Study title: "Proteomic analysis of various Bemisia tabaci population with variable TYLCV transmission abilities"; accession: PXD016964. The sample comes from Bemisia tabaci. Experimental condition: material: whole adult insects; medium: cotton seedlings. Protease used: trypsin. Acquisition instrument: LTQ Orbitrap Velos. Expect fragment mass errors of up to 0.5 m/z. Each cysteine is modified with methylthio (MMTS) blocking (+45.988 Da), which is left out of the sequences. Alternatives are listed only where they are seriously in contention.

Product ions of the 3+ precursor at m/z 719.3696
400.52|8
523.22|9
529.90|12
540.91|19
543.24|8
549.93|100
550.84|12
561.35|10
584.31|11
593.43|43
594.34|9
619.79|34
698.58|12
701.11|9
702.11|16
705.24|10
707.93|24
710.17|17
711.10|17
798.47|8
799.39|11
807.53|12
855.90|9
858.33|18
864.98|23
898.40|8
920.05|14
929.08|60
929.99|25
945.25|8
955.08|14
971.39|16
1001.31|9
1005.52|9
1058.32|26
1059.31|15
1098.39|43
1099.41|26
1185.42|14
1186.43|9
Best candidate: WLKDGEEISPSDTHTVLTK - 99%
Modifications: none; Intensity explained: 74%; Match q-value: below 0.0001; Taxon: Bemisia tabaci; Residues the ladder does not order: W1-L2, G5-E7, S11-D12, T13-H14, T15-V16
Fragment matches: y7^2+ 400.52, b9^2+ 529.90, y10^2+ 549.93, y5 561.35, y11-H2O^2+ 584.31, y11^2+ 593.43, y17^3+ 619.79, y13-H2O^2+ 705.24, y7 799.39, y15^2+ 807.53, y16-H2O^2+ 855.90, b7 858.33, y16^2+ 864.98, b16^2+ 898.40, y17-H2O^2+ 920.05, y17^2+ 929.08, b17^2+ 955.08, b8 971.39, y9 1001.31, b18^2+ 1005.52, b9 1058.32, b9 isotope 1059.31, y10 1098.39, y10 isotope 1099.41, y11 1185.42, y11 isotope 1186.43